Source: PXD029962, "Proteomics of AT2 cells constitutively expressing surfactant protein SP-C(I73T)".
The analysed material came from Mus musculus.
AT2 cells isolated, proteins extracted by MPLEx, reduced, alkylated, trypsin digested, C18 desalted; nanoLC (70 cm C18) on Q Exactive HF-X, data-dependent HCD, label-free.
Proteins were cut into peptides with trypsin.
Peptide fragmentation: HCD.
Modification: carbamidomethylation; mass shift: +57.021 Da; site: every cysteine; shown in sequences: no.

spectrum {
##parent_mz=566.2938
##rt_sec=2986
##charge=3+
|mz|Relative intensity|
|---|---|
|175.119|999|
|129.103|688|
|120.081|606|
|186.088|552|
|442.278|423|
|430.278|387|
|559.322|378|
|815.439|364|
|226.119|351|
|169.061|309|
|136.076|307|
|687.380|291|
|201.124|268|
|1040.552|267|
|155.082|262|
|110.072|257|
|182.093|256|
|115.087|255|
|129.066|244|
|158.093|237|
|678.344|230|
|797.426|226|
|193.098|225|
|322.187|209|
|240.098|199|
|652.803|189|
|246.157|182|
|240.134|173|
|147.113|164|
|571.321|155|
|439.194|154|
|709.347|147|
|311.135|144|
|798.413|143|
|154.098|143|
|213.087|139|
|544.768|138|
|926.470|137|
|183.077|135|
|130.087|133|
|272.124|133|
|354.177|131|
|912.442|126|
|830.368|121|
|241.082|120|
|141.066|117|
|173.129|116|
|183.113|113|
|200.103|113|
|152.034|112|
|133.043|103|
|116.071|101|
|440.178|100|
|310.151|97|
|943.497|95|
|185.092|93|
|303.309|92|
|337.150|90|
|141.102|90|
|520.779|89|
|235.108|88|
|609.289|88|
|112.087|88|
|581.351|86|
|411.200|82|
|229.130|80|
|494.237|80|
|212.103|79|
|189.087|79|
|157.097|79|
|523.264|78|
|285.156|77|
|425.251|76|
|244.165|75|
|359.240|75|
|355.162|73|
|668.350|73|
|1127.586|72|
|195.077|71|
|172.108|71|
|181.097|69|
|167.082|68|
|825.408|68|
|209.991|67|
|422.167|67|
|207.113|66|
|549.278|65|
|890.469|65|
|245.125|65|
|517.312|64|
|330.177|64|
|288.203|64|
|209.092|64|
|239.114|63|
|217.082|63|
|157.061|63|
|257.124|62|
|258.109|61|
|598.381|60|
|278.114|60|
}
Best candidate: GQVGDLSPQQQEALAR 99%
Molecular formula: C70H117N23O26 | Precursor error: +3.3 ppm | Matched intensity: 36% | Bonds covered: 13 of 15 | Protein match: SEC14-like protein 4 (Sec14l4, Q8R0F9) | Protein positions: 3-18 | Organism: Mus musculus | Measured neutral mass: 1695.860 Da
Fragment matches: Imm-R-NH3 112.087 | a2 158.093 | b2-NH3 169.061 | y1 175.119 | b2 186.088 | y2-NH3 229.130 | y2 246.157 | VGD internal 272.124 | b3 285.156 | PQQ internal 354.177 | y3 359.240 | y4 430.278 | b5-H2O 439.194 | b5-NH3 440.178 | y9 2+ 520.779 | y5 559.322 | y12 2+ 678.344 | y6 687.380 | y7-H2O 797.426 | y7-NH3 798.413 | y7 815.439 | y8-NH3 926.470 | y8 943.497 | y9 1040.552 | y10 1127.586